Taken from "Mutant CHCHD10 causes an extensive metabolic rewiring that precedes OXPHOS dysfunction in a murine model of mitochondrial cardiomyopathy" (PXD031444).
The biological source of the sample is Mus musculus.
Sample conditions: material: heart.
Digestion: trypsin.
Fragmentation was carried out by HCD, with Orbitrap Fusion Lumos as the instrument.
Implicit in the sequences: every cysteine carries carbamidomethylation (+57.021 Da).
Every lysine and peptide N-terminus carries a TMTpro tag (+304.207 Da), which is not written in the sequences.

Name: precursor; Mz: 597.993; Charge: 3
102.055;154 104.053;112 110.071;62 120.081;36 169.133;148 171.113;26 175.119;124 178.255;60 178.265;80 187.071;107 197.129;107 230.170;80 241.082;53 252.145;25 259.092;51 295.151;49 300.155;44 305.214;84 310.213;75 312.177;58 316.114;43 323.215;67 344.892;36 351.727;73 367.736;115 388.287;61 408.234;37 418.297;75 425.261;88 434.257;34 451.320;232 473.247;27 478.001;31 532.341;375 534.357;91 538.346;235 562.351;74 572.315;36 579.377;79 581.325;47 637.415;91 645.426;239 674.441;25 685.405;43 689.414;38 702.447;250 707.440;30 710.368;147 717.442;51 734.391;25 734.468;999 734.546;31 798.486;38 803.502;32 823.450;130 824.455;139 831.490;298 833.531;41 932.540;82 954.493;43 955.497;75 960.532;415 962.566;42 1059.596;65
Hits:
1. EFELMMQQK (90%)
Protein: Guanylate-binding protein 2 (Gbp2, Q9Z0E6)
Location: 510-518
Organism: Mus musculus
Peak assignments:
- 102.06: E immonium
- 104.05: M immonium
- 120.08: F immonium
- 305.21: tag ion
- 434.26: b1
- 451.32: y1
- 562.35: y2-NH3
- 579.38: y2
- 581.33: b2
- 707.44: y3
- 710.37: b3
- 823.45: b4
- 954.49: b5
Further peaks fit a co-eluting peptide: LNLGEEVPVIIHR (3+), giving y1 175.12, y2 312.18, y3 425.26, b2 532.34, y4 538.35, y5 637.42, b3 645.43, b4 702.45, y6 734.47, b5 831.49, y7 833.53, b6 960.53, b7 1059.60